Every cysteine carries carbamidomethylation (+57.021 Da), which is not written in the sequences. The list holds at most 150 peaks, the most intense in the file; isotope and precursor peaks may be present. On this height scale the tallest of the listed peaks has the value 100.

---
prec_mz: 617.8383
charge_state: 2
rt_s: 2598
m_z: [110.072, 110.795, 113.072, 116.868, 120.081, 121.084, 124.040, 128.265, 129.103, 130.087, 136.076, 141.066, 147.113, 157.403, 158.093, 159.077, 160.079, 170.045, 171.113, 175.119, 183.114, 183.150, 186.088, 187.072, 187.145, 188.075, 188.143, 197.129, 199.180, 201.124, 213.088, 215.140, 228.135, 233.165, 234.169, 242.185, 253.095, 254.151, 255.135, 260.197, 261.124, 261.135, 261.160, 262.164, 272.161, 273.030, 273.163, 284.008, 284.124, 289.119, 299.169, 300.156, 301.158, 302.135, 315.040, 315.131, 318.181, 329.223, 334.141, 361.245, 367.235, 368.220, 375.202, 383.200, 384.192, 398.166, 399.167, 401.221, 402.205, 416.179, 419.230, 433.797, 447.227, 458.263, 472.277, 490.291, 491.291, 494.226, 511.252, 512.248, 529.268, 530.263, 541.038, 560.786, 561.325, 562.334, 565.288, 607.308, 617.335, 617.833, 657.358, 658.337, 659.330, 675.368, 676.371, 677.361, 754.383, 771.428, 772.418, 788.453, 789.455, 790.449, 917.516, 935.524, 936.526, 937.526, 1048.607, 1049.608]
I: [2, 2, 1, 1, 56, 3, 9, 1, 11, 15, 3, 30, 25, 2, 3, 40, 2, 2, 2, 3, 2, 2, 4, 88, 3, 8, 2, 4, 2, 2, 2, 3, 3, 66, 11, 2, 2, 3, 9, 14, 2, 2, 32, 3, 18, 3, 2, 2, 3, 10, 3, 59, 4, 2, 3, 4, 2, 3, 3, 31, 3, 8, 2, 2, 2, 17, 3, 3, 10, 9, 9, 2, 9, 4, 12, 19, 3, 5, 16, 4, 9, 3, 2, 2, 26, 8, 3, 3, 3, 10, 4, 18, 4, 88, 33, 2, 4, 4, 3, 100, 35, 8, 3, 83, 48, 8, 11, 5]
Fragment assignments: 147.113 = y1, 260.197 = y2, 361.245 = y3, 490.291 = y4, 561.325 = y5, 675.368 = y6, 788.453 = y7, 935.524 = y8, 1048.607 = y9, 187.072 = b2, 300.156 = b3, 447.227 = b4, 129.103 = y1-H2O, 130.087 = y1-NH3, 242.185 = y2-H2O, 472.277 = y4-H2O, 657.358 = y6-H2O, 658.337 = y6-NH3, 771.428 = y7-NH3, 917.516 = y8-H2O, 159.077 = a2, 272.161 = a3, 419.230 = a4, 158.093 = NA-CO internal, 186.088 = NA internal, 187.145 = TI-CO internal, 197.129 = TI-H2O internal, 215.140 = TI internal, 228.135 = LN internal, 233.165 = IF-CO internal, 261.160 = IF internal, 284.124 = AET-H2O internal, 299.169 = LNA internal, 302.135 = AET internal, 315.131 = NAE internal, 375.202 = FLN internal, 416.179 = NAET internal, 120.081 = imm. F, 121.084 = imm. F iso1, 160.079 = a2 iso1, 188.075 = b2 iso1, 234.169 = IF-CO internal iso1, 262.164 = IF internal iso1, 273.163 = a3 iso1, 301.158 = b3 iso1, 491.291 = y4 iso1, 676.371 = y6 iso1, 789.455 = y7 iso1, 936.526 = y8 iso1, 937.526 = y8 iso2, 1049.608 = y9 iso1
Call: GEIFLNAETIK, near certain
Chemical formula: C56H91N13O18
Monoisotopic mass: 1233.6605 Da
Error: +1.2 ppm
Protein's organism: Homo sapiens
Neutral mass: 1233.662 Da
Order not fixed by the main ion series: G1-E2

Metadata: The material is from Homo sapiens. Fragmentation: HCD.